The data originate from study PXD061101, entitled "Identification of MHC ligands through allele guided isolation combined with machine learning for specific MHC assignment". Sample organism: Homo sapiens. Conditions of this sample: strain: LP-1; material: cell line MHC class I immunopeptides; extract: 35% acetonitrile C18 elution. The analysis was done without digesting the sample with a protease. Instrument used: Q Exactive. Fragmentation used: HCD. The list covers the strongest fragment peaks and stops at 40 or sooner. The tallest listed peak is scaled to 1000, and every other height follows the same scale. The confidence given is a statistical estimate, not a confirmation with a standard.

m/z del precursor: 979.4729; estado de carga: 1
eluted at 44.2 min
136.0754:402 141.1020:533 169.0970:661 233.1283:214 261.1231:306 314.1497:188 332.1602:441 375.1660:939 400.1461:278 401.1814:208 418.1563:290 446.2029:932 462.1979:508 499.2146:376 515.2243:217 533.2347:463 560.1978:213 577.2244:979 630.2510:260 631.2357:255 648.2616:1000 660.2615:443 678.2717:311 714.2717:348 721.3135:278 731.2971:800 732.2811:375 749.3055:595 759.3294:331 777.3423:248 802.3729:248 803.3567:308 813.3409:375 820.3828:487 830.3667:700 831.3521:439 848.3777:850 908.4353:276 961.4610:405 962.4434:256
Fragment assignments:
| m/z | ion |
|---|---|
| 648.2616 | b6 |
| 577.2244 | int. PYNSD |
| 375.1660 | int. PYN |
| 446.2029 | b4 |
| 848.3777 | b8 |
| 731.2971 | b7-H2O |
| 830.3667 | b8-H2O |
| 169.0970 | b2 |
| 749.3055 | b7 |
| 141.1020 | a2 |
| 462.1979 | int. PYNS |
| 820.3828 | a8 |
| 533.2347 | b5 |
| 332.1602 | b3 |
| 831.3521 | b8-NH3 |
| 961.4610 | precursor-H2O |
| 136.0754 | immonium Y |
| 732.2811 | b7-NH3 |
| 678.2717 | int. PYNSDT |
| 261.1231 | int. PY |
| 418.1563 | int. NSDT |
| 721.3135 | a7 |
| 908.4353 | y8 |
| 630.2510 | b6-H2O |
| 962.4434 | precursor-NH3 |
| 631.2357 | b6-NH3 |
| 515.2243 | b5-H2O |
| 233.1283 | int. PY-CO |
Top candidate: APYNSDTVL
How sure: very strong
Other possibilities: none close
Molecular formula: C43H66N10O16; Error: -0.2 ppm; Bond coverage: 8 of 8; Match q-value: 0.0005; Source protein: Lysine-specific histone demethylase 1A (KDM1A, O60341); Species: Homo sapiens; Residues the ladder does not order: none